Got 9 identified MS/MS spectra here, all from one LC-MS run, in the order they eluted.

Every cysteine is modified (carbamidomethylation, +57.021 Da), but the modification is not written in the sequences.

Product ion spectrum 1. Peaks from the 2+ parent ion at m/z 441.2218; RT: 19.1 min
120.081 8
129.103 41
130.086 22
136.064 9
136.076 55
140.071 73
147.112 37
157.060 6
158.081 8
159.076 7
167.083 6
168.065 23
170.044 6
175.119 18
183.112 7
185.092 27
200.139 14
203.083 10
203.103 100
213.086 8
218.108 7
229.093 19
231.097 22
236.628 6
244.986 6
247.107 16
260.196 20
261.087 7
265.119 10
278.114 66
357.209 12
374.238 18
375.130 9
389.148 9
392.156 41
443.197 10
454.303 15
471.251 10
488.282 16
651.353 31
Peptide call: TEYNNIK
Estimated probability: 99%
Elemental formula: C38H60N10O14
Peak identities: 203.103: a2 | 278.114: internal YN | 136.076: immonium Y | 129.103: y1-H2O | 392.156: internal YNN | 147.112: y1 | 231.097: b2 | 130.086: y1-NH3 | 260.196: y2 | 229.093: internal NN | 374.238: y3 | 488.282: y4 | 357.209: y3-NH3 | 471.251: y4-NH3 | 213.086: b2-H2O

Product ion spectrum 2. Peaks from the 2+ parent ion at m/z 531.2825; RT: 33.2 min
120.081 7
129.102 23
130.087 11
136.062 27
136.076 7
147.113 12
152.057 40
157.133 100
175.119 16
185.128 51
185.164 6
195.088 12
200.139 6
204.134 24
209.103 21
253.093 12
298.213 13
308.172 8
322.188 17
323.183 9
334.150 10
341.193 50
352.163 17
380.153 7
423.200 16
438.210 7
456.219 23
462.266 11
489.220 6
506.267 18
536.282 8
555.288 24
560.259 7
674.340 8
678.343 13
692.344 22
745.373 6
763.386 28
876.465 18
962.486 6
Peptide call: VGNLTDSSLR
Estimated probability: 90%
Elemental formula: C43H76N14O17; Source protein: LysR-family transcriptional regulator (PMI0801, B4ET70)
Peak identities: 129.102: a2 | 175.119: y1 | 678.343: y6 | 462.266: y4 | 560.259: y5-NH3 | 962.486: y9

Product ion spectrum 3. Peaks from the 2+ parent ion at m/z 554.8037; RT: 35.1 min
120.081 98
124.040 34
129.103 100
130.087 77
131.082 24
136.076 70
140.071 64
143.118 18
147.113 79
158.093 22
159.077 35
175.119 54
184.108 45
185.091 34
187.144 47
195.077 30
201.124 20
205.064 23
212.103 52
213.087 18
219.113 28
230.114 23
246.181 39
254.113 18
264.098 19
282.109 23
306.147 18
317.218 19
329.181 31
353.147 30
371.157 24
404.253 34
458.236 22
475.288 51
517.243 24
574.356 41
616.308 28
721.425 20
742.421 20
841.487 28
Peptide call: QTSAFVASAVK
Estimated probability: 99%
Elemental formula: C49H81N13O16; Source protein: DNA topoisomerase 4 subunit B (parE, B4F2J3)
Peak identities: 129.103: y1-H2O | 120.081: immonium F | 147.113: y1 | 130.087: y1-NH3 | 212.103: b2-H2O | 475.288: y5 | 574.356: y6 | 246.181: y2 | 159.077: internal SA | 404.253: y4 | 329.181: internal VASA | 616.308: b6-H2O | 219.113: internal AF | 371.157: b4-NH3 | 131.082: internal SA-CO | 517.243: b5-H2O | 230.114: b2 | 721.425: y7 | 317.218: y3 | 306.147: internal SAF | 213.087: b2-NH3

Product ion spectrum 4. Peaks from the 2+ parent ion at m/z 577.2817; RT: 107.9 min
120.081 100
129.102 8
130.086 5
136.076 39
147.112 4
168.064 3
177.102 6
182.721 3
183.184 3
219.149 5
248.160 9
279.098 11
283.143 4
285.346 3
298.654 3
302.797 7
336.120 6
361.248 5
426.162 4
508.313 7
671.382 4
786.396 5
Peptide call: FGYDYFLTK
Estimated probability: 99%
Elemental formula: C58H76N10O15; Source protein: Modulator of DNA gyrase (tldD, B4EX37)
Peak identities: 120.081: immonium F | 136.076: immonium Y | 279.098: internal YD | 248.160: y2 | 129.102: y1-H2O | 508.313: y4 | 177.102: a2 | 336.120: internal GYD | 130.086: y1-NH3 | 361.248: y3 | 786.396: y6 | 671.382: y5 | 426.162: internal DYF | 147.112: y1

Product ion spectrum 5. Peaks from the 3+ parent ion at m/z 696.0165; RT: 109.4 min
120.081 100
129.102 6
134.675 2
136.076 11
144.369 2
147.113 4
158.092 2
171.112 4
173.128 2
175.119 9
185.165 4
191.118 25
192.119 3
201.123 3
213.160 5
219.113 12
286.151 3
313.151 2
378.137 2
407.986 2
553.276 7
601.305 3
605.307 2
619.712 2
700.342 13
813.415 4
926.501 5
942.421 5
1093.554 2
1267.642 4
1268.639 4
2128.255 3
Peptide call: FASGNSVRPEDIIFSYQR
Estimated probability: 90%
Elemental formula: C93H140N26O29; Source protein: ABC transporter, substrate binding protein (PMI1480, B4EXR3)
Peak identities: 120.081: immonium F | 191.118: a2 | 700.342: y5 | 219.113: b2 | 136.076: immonium Y | 175.119: y1 | 553.276: y4 | 926.501: y7 | 1268.639: y10+i | 813.415: y6 | 1267.642: y10 | 286.151: y2-NH3 | 158.092: y1-NH3

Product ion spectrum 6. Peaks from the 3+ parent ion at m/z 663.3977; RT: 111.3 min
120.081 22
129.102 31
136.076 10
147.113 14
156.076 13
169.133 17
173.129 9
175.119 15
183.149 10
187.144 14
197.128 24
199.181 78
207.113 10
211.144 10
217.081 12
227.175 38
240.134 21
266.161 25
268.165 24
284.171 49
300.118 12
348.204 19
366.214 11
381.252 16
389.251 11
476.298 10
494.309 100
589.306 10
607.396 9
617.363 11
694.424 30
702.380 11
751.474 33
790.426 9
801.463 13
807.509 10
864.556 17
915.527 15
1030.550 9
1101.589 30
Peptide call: LLEKPVAITDTLSIPLHK
Estimated probability: 99%
Elemental formula: C92H158N22O26; Source protein: Molybdopterin molybdenumtransferase (moeA, B4ESX7)
Peak identities: 494.309: y4 | 199.181: a2 | 284.171: y2 | 227.175: b2 | 751.474: b7 | 129.102: y1-H2O | 694.424: y6 | 266.161: y2-H2O | 268.165: internal PVA | 197.128: internal PV | 348.204: internal PLH | 169.133: internal PV-CO | 864.556: b8 | 381.252: internal PVAI | 147.113: y1 | 217.081: internal TD | 476.298: y4-H2O | 211.144: internal IP | 183.149: internal IP-CO | 807.509: y7 | 607.396: y5

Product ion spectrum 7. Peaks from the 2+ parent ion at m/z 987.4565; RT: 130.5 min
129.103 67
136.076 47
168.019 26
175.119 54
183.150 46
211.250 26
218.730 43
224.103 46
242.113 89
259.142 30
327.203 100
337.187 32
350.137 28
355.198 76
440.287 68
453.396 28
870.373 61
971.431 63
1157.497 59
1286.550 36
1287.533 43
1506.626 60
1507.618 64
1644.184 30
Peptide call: LPSGIGYEWTGMSYQER
Estimated probability: 90%
Elemental formula: C88H128N22O28S; Source protein: Efflux pump membrane transporter (acrB, B4EU69)
Peak identities: 327.203: a4 | 242.113: internal PSG | 355.198: b4 | 1507.618: y12+i | 971.431: y8 | 870.373: y7 | 1506.626: y12 | 1157.497: y9 | 175.119: y1 | 136.076: immonium Y | 183.150: a2 | 224.103: internal PSG-H2O | 1286.550: y10 | 337.187: b4-H2O | 350.137: internal GYE

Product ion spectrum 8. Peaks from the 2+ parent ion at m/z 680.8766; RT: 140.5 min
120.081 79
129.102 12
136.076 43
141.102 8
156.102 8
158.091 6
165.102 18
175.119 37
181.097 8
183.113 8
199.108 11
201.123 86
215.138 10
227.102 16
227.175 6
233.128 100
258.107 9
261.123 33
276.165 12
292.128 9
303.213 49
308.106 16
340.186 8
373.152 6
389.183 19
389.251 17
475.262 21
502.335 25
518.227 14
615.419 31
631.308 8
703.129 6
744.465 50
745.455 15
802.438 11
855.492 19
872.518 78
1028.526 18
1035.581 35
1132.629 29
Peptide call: DIPYQEILLTR
Estimated probability: 99%
Elemental formula: C62H101N15O19; Source protein: MarR-family transcriptional regulator (emrR, B4EUY8)
Peak identities: 233.128: internal PY-CO | 201.123: a2 | 872.518: y7 | 744.465: y6 | 136.076: immonium Y | 175.119: y1 | 1035.581: y8 | 261.123: internal PY | 615.419: y5 | 1132.629: y9 | 502.335: y4 | 389.183: internal PYQ | 855.492: y7-NH3 | 389.251: y3 | 518.227: internal PYQE | 276.165: y2 | 215.138: internal LT | 292.128: internal YQ | 258.107: internal QE | 631.308: internal PYQEI | 158.091: y1-NH3 | 227.175: internal IL

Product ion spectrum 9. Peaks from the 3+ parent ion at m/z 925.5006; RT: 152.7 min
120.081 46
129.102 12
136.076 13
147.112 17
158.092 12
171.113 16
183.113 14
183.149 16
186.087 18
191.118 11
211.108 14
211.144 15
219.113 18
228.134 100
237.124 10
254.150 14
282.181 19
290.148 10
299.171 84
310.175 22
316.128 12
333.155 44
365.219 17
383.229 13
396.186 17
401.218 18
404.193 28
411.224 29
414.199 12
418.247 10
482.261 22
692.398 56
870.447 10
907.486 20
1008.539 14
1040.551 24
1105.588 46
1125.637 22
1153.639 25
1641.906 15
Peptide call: INAFAPSADRPFVLGLPTGGTPLATYK
Estimated probability: 90%
Elemental formula: C129H200N32O36; Source protein: Glucosamine-6-phosphate deaminase (nagB, B4ESJ0)
Peak identities: 228.134: b2 | 299.171: b3 | 692.398: y6 | 1105.588: y11 | 120.081: immonium F | 333.155: internal NAF | 411.224: y3 | 404.193: internal NAFA | 482.261: y4 | 310.175: y2 | 907.486: y9 | 282.181: internal PLA | 219.113: internal AF | 186.087: internal NA | 147.112: y1 | 171.113: internal LG | 183.149: internal LP-CO | 211.144: internal LP | 1008.539: y10 | 211.108: b2-NH3 | 136.076: immonium Y | 383.229: internal TPLA | 129.102: y1-H2O | 414.199: internal PTGGT | 158.092: internal NA-CO | 191.118: internal AF-CO | 290.148: internal AFA

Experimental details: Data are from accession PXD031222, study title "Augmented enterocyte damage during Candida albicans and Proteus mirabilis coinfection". Organisms in this study: Candida albicans and Proteus mirabilis HI4320. Experimental condition: strain: HI4320; medium: KBM cell culture medium; treatment: none (unconditioned medium); time: 5 h. Enzyme used for proteolysis: trypsin. Acquisition instrument: Q Exactive HF.